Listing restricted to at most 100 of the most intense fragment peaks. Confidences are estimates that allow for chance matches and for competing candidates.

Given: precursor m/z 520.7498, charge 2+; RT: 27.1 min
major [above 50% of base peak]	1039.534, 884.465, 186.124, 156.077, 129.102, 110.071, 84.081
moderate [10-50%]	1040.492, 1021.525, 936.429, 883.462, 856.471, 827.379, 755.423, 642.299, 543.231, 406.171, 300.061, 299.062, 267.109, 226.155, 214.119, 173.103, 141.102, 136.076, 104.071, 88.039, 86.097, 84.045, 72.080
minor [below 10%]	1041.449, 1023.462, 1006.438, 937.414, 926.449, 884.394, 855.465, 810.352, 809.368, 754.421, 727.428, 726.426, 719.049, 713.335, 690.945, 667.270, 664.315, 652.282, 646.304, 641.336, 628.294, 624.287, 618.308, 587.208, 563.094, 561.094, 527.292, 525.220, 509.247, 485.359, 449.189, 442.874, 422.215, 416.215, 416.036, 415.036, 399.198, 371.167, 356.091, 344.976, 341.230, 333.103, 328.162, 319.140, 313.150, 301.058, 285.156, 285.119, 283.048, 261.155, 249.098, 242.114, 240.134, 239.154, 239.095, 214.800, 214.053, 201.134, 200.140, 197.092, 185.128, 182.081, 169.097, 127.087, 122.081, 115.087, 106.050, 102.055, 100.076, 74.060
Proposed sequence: NVNAVHSHY
Confidence: 99%
Formula: C45H65N15O14
Error: +1.4 ppm
Intensity explained: 34%
Bonds covered: 8 of 8
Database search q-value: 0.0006
Protein match: Probable JmjC domain-containing histone demethylation protein 2C (JMJD1C, Q15652)
Taxon: Homo sapiens
Measured neutral mass: 1039.485 Da
Annotated peaks: 72.080 (V immonium), 110.071 (H immonium), 136.076 (Y immonium), 182.081 (y1), 186.124 (a2), 197.092 (b2-NH3), 214.119 (b2), 285.156 (internal-VNA), 319.140 (y2), 328.162 (b3), 399.198 (b4), 406.171 (y3), 422.215 (internal-NAVH), 525.220 (y4-H2O), 543.231 (y4), 624.287 (y5-H2O), 642.299 (y5), 713.335 (y6), 809.368 (y7-H2O), 810.352 (y7-NH3), 827.379 (y7), 926.449 (y8), 1040.492 (p)
Another precursor seems to contribute: LARGENLEH/2 at m/z 519.77, with 156.077 (y1), 185.128 (b2), 285.119 (y2), 341.230 (b3), 527.292 (b5), 641.336 (b6), 754.421 (b7), 883.462 (b8)

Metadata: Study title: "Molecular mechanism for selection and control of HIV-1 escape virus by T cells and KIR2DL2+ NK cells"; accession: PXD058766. Species listed for the study: Homo sapiens and Human immunodeficiency virus 1. Recorded for this sample: strain: CD4.221-C*12:02; material: B lymphoblastoid cells; treatment: HIV-1 NL4-3 PolV472A infection; genotype: virus Pol V472A mutant; time: 3 days post infection; extract: HLA class I peptides (W6/32 immunoprecipitation); fraction: odd fraction pool. The spectra come from peptides that were not subjected to protease digestion. Spectra from Q Exactive HF.